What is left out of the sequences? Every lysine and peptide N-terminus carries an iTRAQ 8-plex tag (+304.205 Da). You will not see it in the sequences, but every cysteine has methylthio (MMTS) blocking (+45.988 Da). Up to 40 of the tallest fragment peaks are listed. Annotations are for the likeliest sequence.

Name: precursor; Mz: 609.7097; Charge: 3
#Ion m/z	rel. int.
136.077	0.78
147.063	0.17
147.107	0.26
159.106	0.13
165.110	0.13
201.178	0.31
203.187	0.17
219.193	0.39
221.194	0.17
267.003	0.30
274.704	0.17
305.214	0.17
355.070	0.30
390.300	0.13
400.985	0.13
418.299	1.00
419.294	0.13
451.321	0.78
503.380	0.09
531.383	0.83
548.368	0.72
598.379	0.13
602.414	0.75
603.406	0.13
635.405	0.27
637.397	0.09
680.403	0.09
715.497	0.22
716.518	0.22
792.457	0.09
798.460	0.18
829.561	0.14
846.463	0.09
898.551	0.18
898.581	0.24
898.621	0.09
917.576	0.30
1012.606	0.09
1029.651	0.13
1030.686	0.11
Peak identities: 451.32 -> y1 +K, 548.37 -> y2 +P, 635.41 -> y3 +S, 798.46 -> y4 +Y, 418.30 -> b1 +L, 531.38 -> b2 +L, 602.41 -> b3 +A, 715.50 -> b4 +L, 829.56 -> b5 +N, 1029.65 -> b7 +SL, 898.58 -> b6-H2O, 390.30 -> a1, 503.38 -> a2, 136.08 -> Imm-Y, 305.21 -> intact tag
Peptide: LLALNSLYSPK (0.99)
Error: -3.0 ppm
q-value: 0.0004
Taxon: Homo sapiens
Neutral mass: 1826.107 Da
Order taken from the database: S6-L7

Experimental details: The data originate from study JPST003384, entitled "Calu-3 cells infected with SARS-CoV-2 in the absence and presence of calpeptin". Sample origin: Homo sapiens. Cleavage enzyme: trypsin. The instrument used was TripleTOF 5600.